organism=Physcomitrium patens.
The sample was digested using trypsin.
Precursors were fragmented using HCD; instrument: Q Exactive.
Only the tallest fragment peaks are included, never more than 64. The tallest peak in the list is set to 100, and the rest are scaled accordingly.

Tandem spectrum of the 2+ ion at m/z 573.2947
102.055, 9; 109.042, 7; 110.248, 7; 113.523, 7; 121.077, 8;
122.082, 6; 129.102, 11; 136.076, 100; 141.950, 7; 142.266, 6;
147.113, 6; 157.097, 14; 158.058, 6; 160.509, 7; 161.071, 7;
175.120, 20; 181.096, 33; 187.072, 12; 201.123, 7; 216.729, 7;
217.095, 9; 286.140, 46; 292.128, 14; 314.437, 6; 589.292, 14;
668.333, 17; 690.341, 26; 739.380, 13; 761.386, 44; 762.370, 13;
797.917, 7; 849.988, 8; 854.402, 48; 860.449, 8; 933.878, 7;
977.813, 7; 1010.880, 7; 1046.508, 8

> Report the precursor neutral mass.
Applying (m/z − 1.00728) × 2 yields 1144.575 Da.

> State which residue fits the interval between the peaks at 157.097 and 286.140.
Subtraction gives 129.043, which matches the residue mass of glutamate (E) (129.043).

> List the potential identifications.
VGEVATGEVER
Est. probability: 0.99
Not ruled out: none

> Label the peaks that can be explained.
* 286.140 = b3
* 761.386 = y7
* 690.341 = y6
* 175.120 = y1
* 589.292 = y5
* 157.097 = b2
* 129.102 = a2
* 102.055 = immonium E
* 860.449 = y8
* 1046.508 = y10

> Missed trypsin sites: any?
No.

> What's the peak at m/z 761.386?
The ion at m/z 761.386 is y7, corresponding to the last 7 residues (ATGEVER), charge 1+.

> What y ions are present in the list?
y1, y5, y6, y7, y8 and y10.

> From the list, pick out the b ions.
b2 and b3.